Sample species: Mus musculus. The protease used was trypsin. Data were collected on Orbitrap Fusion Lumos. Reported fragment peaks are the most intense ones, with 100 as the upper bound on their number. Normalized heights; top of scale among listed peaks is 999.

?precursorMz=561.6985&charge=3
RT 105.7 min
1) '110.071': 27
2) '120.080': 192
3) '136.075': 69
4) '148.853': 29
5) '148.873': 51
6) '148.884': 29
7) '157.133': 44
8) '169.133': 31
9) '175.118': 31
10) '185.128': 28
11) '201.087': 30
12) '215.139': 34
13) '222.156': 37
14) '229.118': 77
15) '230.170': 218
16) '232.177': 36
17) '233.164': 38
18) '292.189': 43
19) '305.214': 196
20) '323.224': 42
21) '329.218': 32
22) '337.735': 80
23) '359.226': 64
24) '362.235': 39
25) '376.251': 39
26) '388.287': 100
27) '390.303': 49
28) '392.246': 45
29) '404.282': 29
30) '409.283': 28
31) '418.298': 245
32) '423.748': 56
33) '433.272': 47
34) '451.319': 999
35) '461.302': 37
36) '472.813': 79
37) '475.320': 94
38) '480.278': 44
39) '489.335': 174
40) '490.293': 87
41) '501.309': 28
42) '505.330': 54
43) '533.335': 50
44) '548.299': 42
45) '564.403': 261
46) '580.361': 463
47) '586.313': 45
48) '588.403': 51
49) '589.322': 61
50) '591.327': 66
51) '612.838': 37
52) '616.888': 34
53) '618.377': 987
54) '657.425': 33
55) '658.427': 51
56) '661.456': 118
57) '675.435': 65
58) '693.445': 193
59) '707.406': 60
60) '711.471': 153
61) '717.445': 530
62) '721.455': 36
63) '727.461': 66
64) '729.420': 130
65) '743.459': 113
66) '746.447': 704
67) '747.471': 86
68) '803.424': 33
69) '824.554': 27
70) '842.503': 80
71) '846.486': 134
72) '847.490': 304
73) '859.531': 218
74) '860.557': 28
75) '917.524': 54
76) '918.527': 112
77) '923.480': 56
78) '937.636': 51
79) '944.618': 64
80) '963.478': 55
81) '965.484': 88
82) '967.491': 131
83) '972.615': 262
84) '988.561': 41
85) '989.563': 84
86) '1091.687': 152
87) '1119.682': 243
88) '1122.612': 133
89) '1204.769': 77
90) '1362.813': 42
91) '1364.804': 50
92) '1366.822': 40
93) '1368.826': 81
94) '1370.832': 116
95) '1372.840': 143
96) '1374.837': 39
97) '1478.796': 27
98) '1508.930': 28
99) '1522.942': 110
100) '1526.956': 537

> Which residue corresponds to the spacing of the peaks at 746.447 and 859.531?
Between the peaks lies a gap of 113.084, matching leucine or isoleucine (L/I), for which the residue mass is 113.084.

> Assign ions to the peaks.
Imm-F at 120.080 | tag ion at 305.214 | y1 at 451.319 | b2-17 at 501.309 | y2 at 564.403 | b8^2 at 616.888 | y3 at 711.471 | b4-17 at 729.420 | b4 at 746.447 | y4 at 824.554 | b5-17 at 842.503 | b5 at 859.531 | y5 at 937.636 | a6 at 944.618 | b6 at 972.615 | a7 at 1091.687 | b7 at 1119.682 | y8-18 at 1204.769

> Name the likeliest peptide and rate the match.
  [+304.2071]-RGLDLLFLK[+304.2071]	98%
Probably co-isolated: [+304.2071]-LAEVEAALEK[+304.2071], 3+, precursor 561.01. Ions: b2 at 489.335 | y2 at 580.361 | b3 at 618.377 | y3 at 693.445 | b4 at 717.445 | b5 at 846.486 | b6 at 917.524 | b7 at 988.561